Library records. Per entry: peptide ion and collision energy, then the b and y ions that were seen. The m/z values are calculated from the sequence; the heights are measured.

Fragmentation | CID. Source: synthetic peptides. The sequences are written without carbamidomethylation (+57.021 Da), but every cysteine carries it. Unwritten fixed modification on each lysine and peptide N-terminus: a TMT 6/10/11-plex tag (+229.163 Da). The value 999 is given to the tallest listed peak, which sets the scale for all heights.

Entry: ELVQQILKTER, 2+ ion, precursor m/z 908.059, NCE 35
304.162: 40 y2
359.213: 719 b1
405.209: 140 y3
472.297: 809 b2
494.821: 30 y6^2
558.851: 20 y7^2
571.365: 699 b3
622.880: 130 y8^2
672.414: 130 y9^2
699.424: 509 b4
705.958: 330 b8^2
728.956: 599 y10^2
756.482: 130 b9^2
762.467: 450 y4
821.003: 749 b10^2
827.482: 529 b5
875.551: 739 y5
940.567: 450 b6
988.635: 440 y6
1053.651: 320 b7
1116.694: 549 y7
1244.752: 999 y8
1343.821: 619 y9
1410.908: 210 b8
1456.905: 500 y10
1511.956: 70 b9
1640.999: 480 b10

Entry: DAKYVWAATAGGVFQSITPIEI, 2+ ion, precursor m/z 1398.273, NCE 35
471.281: 70 y4
572.329: 110 y5
772.445: 50 y7
773.492: 80 b3
796.945: 60 b11^2
825.456: 260 b12^2
874.990: 440 b13^2
900.504: 20 y8
936.555: 150 b4
948.525: 220 b14^2
1012.554: 470 b15^2
1035.624: 260 b5
1047.572: 480 y9
1056.070: 330 b16^2
1112.612: 270 b17^2
1146.641: 20 y10
1163.136: 999 b18^2
1190.659: 10 y20^2
1203.662: 20 y11
1211.662: 10 b19^2
1221.703: 250 b6
1260.683: 40 y12
1268.204: 270 b20^2
1292.740: 300 b7
1331.721: 50 y13
1332.725: 380 b21^2
1363.777: 350 b8
1464.825: 170 b9
1503.805: 20 y15
1535.862: 250 b10
1574.842: 30 y16
1592.884: 140 b11
1649.905: 70 b12
1748.974: 290 b13
1760.922: 60 y17
1896.042: 140 b14

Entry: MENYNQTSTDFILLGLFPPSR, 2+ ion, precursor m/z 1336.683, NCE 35
456.257: 204 y4
490.253: 136 b2
603.325: 159 y5
604.296: 159 b3
716.409: 45 y6
767.360: 136 b4
773.430: 363 y7
781.932: 45 y14^2
881.402: 182 b5
886.515: 227 y8
896.486: 45 y16^2
953.507: 45 y17^2
999.599: 272 y9
1009.461: 295 b6
1035.039: 68 y18^2
1092.060: 68 y19^2
1110.509: 250 b7
1112.683: 204 y10
1156.582: 68 y20^2
1197.541: 159 b8
1259.751: 999 y11
1298.588: 272 b9
1374.778: 136 y12
1413.615: 613 b10
1475.826: 114 y13
1560.684: 159 b11
1562.858: 250 y14
1663.905: 250 y15
1673.768: 227 b12
1786.852: 204 b13
1791.964: 68 y16
1899.936: 159 b14
1906.007: 182 y17
1956.957: 91 b15

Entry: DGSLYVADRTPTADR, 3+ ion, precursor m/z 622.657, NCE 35
175.119: 31 y1
345.197: 78 b1
402.219: 16 b2
408.720: 578 y7^2
462.231: 16 y4
466.233: 16 y8^2
489.251: 62 b3
559.283: 203 y5
602.335: 203 b4
603.819: 109 b9^2
632.818: 31 y11^2
654.343: 47 b10^2
660.331: 156 y6
753.393: 78 b12^2
761.386: 140 y14^2
765.398: 312 b5
788.912: 62 b13^2
816.432: 16 y7
846.426: 999 b14^2
864.466: 125 b6
935.504: 47 b7
1050.531: 328 b8

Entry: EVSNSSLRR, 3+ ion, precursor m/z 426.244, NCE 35
166.114: 71 y2^2
175.119: 917 y1
222.656: 129 y3^2
266.172: 247 y4^2
309.688: 223 y5^2
331.220: 212 y2
359.213: 423 b1
366.709: 200 y6^2
410.225: 917 y7^2
444.304: 153 y3
458.281: 494 b2
459.759: 658 y8^2
531.336: 200 y4
545.313: 458 b3
551.806: 999 b8^2
618.368: 47 y5
659.356: 306 b4
746.388: 71 b5
833.420: 59 b6
946.504: 47 b7

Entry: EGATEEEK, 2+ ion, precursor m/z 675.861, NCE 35
359.213: 590 b1
376.276: 999 y1
382.205: 91 y4^2
416.234: 272 b2
432.729: 182 y5^2
487.271: 726 b3
505.318: 908 y2
588.319: 590 b4
634.361: 999 y3
717.362: 726 b5
763.404: 500 y4
846.404: 908 b6
864.451: 818 y5
935.488: 272 y6
975.447: 545 b7
992.510: 999 y7

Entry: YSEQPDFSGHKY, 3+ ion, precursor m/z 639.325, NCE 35
338.703: 283 y3^2
367.213: 226 y4^2
410.729: 283 y5^2
480.266: 57 b2
484.264: 773 y6^2
539.339: 811 y2
541.777: 75 y7^2
590.303: 547 y8^2
609.308: 340 b3
676.398: 321 y3
689.317: 453 b10^2
718.854: 38 y10^2
733.419: 396 y4
737.367: 999 b4
762.370: 57 y11^2
820.451: 377 y5
834.419: 19 b5
949.446: 943 b6
967.520: 113 y6
1082.547: 38 y7
1096.515: 132 b7
1179.600: 75 y8
1183.547: 94 b8
1240.568: 189 b9

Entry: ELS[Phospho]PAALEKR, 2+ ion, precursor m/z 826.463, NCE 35
359.213: 140 b1
458.793: 20 y6^2
472.297: 120 b2
507.319: 50 y7^2
532.377: 300 y2
590.818: 40 y8^2
639.295: 110 b3
647.360: 80 y9^2
661.419: 70 y3
736.348: 50 b4
739.407: 30 b9^2
774.503: 230 y4
807.385: 70 b5
845.541: 110 y5
878.422: 90 b6
916.578: 40 y6
991.506: 50 b7
1013.630: 999 y7
1120.549: 110 b8
1180.629: 80 y8
1293.713: 60 y9
1477.807: 100 b9

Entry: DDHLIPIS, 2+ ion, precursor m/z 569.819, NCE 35
316.187: 430 y3
355.687: 40 b4^2
412.229: 90 b5^2
429.271: 30 y4
460.756: 80 b6^2
517.298: 190 b7^2
597.283: 20 b3
710.367: 60 b4
823.451: 999 b5